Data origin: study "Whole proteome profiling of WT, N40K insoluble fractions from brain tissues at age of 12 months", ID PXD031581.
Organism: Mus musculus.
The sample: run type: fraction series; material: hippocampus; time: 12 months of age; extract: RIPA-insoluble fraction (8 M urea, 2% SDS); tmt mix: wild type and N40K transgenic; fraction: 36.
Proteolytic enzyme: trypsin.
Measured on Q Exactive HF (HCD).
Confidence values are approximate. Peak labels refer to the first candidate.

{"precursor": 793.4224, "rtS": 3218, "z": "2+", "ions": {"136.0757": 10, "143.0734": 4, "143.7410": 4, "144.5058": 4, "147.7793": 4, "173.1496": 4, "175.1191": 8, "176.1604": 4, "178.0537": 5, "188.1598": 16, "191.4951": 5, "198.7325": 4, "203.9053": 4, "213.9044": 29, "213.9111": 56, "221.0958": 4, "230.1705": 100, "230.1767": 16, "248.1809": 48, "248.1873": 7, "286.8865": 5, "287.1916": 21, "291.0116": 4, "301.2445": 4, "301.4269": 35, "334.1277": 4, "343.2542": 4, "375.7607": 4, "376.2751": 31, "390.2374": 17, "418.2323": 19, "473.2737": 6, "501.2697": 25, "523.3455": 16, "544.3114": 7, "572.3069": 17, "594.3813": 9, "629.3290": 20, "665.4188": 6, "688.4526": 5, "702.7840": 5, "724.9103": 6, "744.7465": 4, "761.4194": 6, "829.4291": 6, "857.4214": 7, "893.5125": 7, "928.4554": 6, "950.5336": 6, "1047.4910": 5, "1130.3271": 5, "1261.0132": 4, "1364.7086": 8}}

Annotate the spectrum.
y1 +K(+229.16) (376.2751) | y2 +F (523.3455) | y3 +A (594.3813) | y4 +A (665.4188) | y6 +PM (893.5125) | y7 +G (950.5336) | b1 +(+229.16)-G (287.1916) | b2 +M (418.2323) | b3-64 (501.2697) | b4-64 (572.3069) | b5-64 (629.3290) | b7-64 (857.4214) | b8-64 (928.4554) | a2 (390.2374) | precursor-64(2+) (761.4194) | tag ion (230.1705)

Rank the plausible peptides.
(+229.16)-GMM(+15.99)AGPMAAFK(+229.16), very high